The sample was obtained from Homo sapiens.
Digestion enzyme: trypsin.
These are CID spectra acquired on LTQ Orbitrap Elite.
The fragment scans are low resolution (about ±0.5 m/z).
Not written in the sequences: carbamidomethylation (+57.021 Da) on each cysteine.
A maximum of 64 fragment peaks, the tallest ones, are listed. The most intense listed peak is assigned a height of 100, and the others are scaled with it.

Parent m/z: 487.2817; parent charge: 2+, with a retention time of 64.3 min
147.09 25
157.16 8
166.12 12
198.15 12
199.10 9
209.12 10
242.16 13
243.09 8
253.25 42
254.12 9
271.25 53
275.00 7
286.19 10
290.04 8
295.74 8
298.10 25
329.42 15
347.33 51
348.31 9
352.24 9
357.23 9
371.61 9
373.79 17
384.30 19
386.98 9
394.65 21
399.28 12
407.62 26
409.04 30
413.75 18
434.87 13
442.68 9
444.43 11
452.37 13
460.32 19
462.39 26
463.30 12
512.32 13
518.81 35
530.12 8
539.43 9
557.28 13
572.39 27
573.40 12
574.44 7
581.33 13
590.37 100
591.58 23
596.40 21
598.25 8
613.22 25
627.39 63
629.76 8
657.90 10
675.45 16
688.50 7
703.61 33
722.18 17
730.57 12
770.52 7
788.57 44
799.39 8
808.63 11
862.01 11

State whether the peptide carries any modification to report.
Yes, this peptide carries formylation on the N-terminus.

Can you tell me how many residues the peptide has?
8 residues.

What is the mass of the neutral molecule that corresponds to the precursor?
Take the m/z, subtract 1.00728, multiply what remains by 2, and you get 972.549 Da.

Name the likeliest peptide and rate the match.
(+27.99)-ELLKDLSK (confidence 90%)

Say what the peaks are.
- 147.09: y1
- 347.33: y3
- 462.39: y4
- 590.37: y5
- 295.74: y5^2
- 703.61: y6
- 409.04: y7^2
- 271.25: b2
- 384.30: b3
- 512.32: b4
- 627.39: b5
- 572.39: y5-H2O
- 253.25: b2-H2O